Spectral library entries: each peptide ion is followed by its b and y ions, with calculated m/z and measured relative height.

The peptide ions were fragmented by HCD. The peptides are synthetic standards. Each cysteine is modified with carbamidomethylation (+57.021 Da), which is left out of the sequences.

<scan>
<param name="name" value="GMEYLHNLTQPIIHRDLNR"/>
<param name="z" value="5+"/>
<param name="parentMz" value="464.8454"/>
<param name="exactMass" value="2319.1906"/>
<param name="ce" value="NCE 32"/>
<m_z>175.1190 189.0692 289.1619 308.5105 318.1118 337.1906 378.5561 402.2459 405.7201 462.2621 517.2729 518.8041 567.3306 576.3202 594.2793 631.3598 668.3693 673.3740 681.8837 738.4257 795.4471 863.9766 958.4451</m_z>
<rel>9 6 1 1 1 2 7 13 13 40 3 17 100 2 2 9 1 1 6 2 4 1 1</rel>
<assignment>"y1" "b2" "y2" "y7^3+" "b3" "y5^2+" "y9^3+" "y3" "y6^2+" "y7^2+" "y4" "y8^2+" "y9^2+" "y14^3+" "b10^2+" "y10^2+" "y16^3+" "y5" "y11^2+" "y12^2+" "y13^2+" "y14^2+" "b8"</assignment>
</scan>

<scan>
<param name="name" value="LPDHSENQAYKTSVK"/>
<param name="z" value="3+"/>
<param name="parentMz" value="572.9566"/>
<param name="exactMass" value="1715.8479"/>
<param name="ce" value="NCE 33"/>
<m_z>147.1128 211.1441 246.1812 281.6816 326.1711 333.2133 340.1559 363.2133 397.1774 398.7318 434.2609 461.2067 462.7611 463.2299 496.7253 519.7825 550.2620 562.3559 584.3038 627.8199 679.3046 692.8282 696.3493 725.4192 736.3442 753.8628 785.8784 793.3475 796.4564 802.3892 921.4061 924.5149 992.4432 1038.5579 1155.5065 1167.6005 1254.6324</m_z>
<rel>75 12 14 3 14 23 1 19 19 12 62 23 5 9 4 11 5 57 3 38 15 5 82 100 14 55 6 39 65 75 14 7 19 10 13 8 15</rel>
<assignment>"y1" "b2" "y2" "y5^2+" "b3" "y3" "b6^2+" "y6^2+" "b7^2+" "y7^2+" "y4" "b8^2+" "y8^2+" "b4" "b9^2+" "y9^2+" "b5" "y5" "y10^2+" "y11^2+" "b6" "b12^2+" "y12^2+" "y6" "b13^2+" "y13^2+" "b14^2+" "b7" "y7" "y14^2+" "b8" "y8" "b9" "y9" "b10" "y10" "y11"</assignment>
</scan>

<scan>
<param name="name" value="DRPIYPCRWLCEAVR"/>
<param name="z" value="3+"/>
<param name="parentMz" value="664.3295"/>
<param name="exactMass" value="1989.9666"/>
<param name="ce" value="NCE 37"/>
<m_z>175.1190 272.1353 274.1874 345.2245 482.2722 529.7637 634.2977 645.3355 673.8265 747.3818 755.3581 811.9001 823.8820 859.4005 860.4265 933.4611</m_z>
<rel>100 30 5 16 10 10 24 19 26 18 27 12 16 9 94 15</rel>
<assignment>"y1" "b2" "y2" "y3" "b4" "b8^2+" "y5" "b5" "y10^2+" "y6" "y11^2+" "y12^2+" "b12^2+" "b13^2+" "y13^2+" "y7"</assignment>
</scan>

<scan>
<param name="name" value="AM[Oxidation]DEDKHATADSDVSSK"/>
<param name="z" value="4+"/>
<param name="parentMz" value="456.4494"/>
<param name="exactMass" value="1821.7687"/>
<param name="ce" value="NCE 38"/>
<m_z>147.1128 219.0798 234.1448 321.1768 420.2453 422.1687 457.6873 508.2111 535.2722 601.2432 622.3043 702.2726</m_z>
<rel>47 10 42 100 34 8 6 9 12 15 8 8</rel>
<assignment>"y1" "b2" "y2" "y3" "y4" "b7^2+" "b8^2+" "b9^2+" "y5" "b11^2+" "y6" "b13^2+"</assignment>
</scan>

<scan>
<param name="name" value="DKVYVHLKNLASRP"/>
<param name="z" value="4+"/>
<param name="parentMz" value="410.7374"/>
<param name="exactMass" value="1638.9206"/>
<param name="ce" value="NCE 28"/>
<m_z>116.0706 215.6241 244.1292 272.1661 272.1717 329.1876 343.1976 345.8734 359.2037 366.5416 371.6978 378.8962 393.2350 404.2363 427.9153 430.2408 433.2507 449.7771 466.2735 492.2873 508.9718 518.3065 543.3250 549.3087 567.8408 605.3293 605.8508 641.3693 649.3724 657.3679 698.9066 742.3882 785.4628 855.4723 898.5469</m_z>
<rel>2 2 9 5 5 1 7 7 100 2 7 2 4 7 4 76 6 9 16 5 3 21 16 7 11 5 3 3 9 9 1 2 4 2 2</rel>
<assignment>"y1" "y4^2+" "b2" "y5^2+" "y2" "y6^2+" "b3" "y9^3+" "y3" "b9^3+" "b6^2+" "y10^3+" "y7^2+" "b10^3+" "b11^3+" "y4" "y11^3+" "y8^2+" "y12^3+" "b8^2+" "y13^3+" "y9^2+" "y5" "b9^2+" "y10^2+" "b5" "b10^2+" "b11^2+" "y11^2+" "y6" "y12^2+" "b6" "y7" "b7" "y8"</assignment>
</scan>

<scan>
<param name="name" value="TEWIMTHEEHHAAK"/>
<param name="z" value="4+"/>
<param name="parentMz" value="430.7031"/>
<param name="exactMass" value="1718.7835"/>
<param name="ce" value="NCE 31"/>
<m_z>147.1128 213.6266 218.1499 231.0975 282.1561 289.1870 320.1545 411.1987 417.1768 426.2459 435.2119 479.7281 530.2520 530.2609 563.3049 595.7722 652.3142 692.3475 821.3900 958.4490 1059.4966</m_z>
<rel>59 18 33 61 12 30 4 13 4 32 5 78 86 86 17 100 57 20 34 15 10</rel>
<assignment>"y1" "y4^2+" "y2" "b2" "y5^2+" "y3" "y8^3+" "y7^2+" "b3" "y4" "y11^3+" "y8^2+" "y9^2+" "b4" "y5" "y10^2+" "y11^2+" "y6" "y7" "y8" "y9"</assignment>
</scan>

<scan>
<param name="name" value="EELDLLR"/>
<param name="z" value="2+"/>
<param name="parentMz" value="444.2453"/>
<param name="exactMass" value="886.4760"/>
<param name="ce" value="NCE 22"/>
<m_z>175.1190 258.6606 259.0925 288.2030 315.2027 372.1765 379.7240 401.2871 487.2035 516.3140 600.2875 629.3981 758.4407</m_z>
<rel>25 1 17 50 45 1 1 53 1 100 1 63 3</rel>
<assignment>"y1" "y4^2+" "b2" "y2" "y5^2+" "b3" "y6^2+" "y3" "b4" "y4" "b5" "y5" "y6"</assignment>
</scan>

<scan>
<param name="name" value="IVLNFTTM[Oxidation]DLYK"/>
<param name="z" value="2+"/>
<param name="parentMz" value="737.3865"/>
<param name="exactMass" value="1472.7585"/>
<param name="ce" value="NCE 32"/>
<m_z>147.1128 213.1598 310.1761 326.2438 423.2602 440.2867 538.2871 587.3552 685.3225 786.3702 887.4179 1034.4863 1051.5128 1148.5293 1261.6133 1360.6818</m_z>
<rel>9 100 14 8 11 5 9 2 8 22 35 28 1 26 21 2</rel>
<assignment>"y1" "b2" "y2" "b3" "y3" "b4" "y4" "b5" "y5" "y6" "y7" "y8" "b9" "y9" "y10" "y11"</assignment>
</scan>

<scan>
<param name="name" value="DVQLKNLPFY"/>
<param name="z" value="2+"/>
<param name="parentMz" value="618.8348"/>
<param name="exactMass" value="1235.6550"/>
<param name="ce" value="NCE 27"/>
<m_z>182.0812 215.1026 329.1496 343.1612 349.6952 406.2372 426.2024 454.7636 456.2453 511.7871 528.2979 539.2864 561.3213 584.3402 653.3293 698.3832 781.4243 811.4672 894.5084 908.5200 1022.5670 1055.5884</m_z>
<rel>66 34 22 56 1 11 100 31 19 14 3 5 1 5 1 13 27 70 26 2 14 16</rel>
<assignment>"y1" "b2" "y2" "b3" "b6^2+" "b7^2+" "y3" "b8^2+" "b4" "y8^2+" "b9^2+" "y4" "y9^2+" "b5" "y5" "b6" "y6" "b7" "y7" "b8" "y8" "b9"</assignment>
</scan>

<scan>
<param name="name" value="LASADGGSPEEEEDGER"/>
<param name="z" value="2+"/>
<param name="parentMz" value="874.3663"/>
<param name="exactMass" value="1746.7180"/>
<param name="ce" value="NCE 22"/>
<m_z>175.1190 185.1284 272.1605 361.1830 458.2245 515.2460 572.2675 605.2526 659.2995 703.2711 738.7897 782.3057 817.8243 1089.4331 1176.4651 1233.4866 1290.5081 1405.5350</m_z>
<rel>5 8 6 11 18 6 10 6 24 8 8 52 7 100 19 16 31 28</rel>
<assignment>"y1" "b2" "b3" "y3" "b5" "b6" "b7" "y5" "b8" "y13^2+" "y14^2+" "y15^2+" "y16^2+" "y9" "y10" "y11" "y12" "y13"</assignment>
</scan>

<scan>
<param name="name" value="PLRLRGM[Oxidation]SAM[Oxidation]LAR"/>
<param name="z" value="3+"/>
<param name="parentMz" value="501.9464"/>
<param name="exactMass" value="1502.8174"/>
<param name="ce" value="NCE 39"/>
<m_z>175.1190 211.1441 246.1561 289.1600 318.7188 347.2296 359.2401 367.2452 420.7473 464.2633 499.7818 506.2755 573.2996 577.3126 629.8416 665.3601</m_z>
<rel>100 7 15 2 15 4 22 8 2 5 9 6 8 13 2 3</rel>
<assignment>"y1" "b2" "y2" "y5^2+" "b5^2+" "b6^2+" "y3" "b3" "b7^2+" "b8^2+" "b9^2+" "y4" "b10^2+" "y5" "b11^2+" "b12^2+"</assignment>
</scan>